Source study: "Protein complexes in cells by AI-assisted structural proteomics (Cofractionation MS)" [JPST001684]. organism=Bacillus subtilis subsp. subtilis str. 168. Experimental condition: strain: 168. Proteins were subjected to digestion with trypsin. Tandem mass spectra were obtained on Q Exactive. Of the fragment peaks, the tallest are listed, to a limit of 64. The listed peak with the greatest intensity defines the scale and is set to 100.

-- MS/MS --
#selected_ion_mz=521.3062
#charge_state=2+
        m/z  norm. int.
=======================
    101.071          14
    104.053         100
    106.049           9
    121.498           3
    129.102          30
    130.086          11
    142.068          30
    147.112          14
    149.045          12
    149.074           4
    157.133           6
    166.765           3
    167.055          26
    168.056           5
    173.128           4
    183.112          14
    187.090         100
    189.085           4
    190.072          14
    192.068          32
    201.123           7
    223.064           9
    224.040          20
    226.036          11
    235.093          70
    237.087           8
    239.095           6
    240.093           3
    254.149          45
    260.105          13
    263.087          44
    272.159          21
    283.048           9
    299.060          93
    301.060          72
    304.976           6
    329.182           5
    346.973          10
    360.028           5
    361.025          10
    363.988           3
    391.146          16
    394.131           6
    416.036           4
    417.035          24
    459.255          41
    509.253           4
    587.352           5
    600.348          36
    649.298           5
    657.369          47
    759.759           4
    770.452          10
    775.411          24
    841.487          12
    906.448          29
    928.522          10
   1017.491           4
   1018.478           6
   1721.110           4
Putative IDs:
1. LSALGPGGLTR 99%
Calculated mass: 1040.5978 Da | Precursor error: +0.0 ppm | Backbone bonds with an ion: 5 of 10 | Species: Bacillus subtilis
Fragment assignments:
a2	173.128
b2-H2O	183.112
b2	201.123
b3-H2O	254.149
b3	272.159
y7++	329.182
y6	600.348
y7	657.369
y8	770.452
y9	841.487
y10	928.522